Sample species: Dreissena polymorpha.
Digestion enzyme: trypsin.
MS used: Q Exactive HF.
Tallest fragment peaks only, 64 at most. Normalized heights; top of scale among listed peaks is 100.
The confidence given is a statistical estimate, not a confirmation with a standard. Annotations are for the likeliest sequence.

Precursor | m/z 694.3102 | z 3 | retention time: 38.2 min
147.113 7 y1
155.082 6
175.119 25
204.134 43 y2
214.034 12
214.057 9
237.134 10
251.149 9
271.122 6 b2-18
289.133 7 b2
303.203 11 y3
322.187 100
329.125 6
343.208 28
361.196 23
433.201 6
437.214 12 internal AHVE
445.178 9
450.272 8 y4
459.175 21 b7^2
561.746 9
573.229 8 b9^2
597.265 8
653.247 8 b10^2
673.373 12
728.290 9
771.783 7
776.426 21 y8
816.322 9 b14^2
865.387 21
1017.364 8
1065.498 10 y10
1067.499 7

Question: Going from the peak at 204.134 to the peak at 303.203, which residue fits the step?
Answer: A difference of 99.069 is observed; it matches valine (V), residue mass 99.068.

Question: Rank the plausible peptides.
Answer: {"C(+57.02)KEMC(+57.02)AHVEC(+57.02)PTGAFVGK": 0.99}

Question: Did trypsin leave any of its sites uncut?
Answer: 1; cleavage was missed after K2.

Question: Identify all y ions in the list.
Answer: y1, y2, y3, y4, y8 and y10.

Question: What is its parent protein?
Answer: Metalloendopeptidase (DPMN_149958, A0A9D4FCS7), residues 276 to 293.